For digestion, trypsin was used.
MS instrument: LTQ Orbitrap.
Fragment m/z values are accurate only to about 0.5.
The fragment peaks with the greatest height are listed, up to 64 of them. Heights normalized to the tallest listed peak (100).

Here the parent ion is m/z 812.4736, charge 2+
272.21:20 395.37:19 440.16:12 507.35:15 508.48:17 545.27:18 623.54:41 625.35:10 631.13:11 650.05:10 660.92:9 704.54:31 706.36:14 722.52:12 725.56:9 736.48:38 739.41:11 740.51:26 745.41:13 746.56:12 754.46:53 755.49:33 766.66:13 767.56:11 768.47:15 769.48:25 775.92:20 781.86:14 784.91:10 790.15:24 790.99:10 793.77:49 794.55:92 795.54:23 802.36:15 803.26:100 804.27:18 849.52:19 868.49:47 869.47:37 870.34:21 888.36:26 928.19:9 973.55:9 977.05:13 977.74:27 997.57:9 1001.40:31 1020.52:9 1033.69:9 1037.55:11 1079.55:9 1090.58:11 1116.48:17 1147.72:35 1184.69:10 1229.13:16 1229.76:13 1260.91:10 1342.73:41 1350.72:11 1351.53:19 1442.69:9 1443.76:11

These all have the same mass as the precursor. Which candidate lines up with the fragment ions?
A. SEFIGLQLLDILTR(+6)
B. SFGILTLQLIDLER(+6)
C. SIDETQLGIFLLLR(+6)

SEFIGLQLLDILTR(+6), listed as A.

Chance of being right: 0.99
Annotation: 395.37: y3 +LTR(+6); 508.48: y4 +I; 623.54: y5 +D; 736.48: y6 +L; 849.52: y7 +L; 977.74: y8 +Q; 1090.58: y9 +L; 1147.72: y10 +G; 1260.91: y11 +I; 631.13: y11++; 704.54: y12++ +F; 888.36: b8; 1001.40: b9 +L; 1116.48: b10 +D; 1229.76: b11 +I; 1342.73: b12 +L; 1443.76: b13 +T; 803.26: precursor-H2O++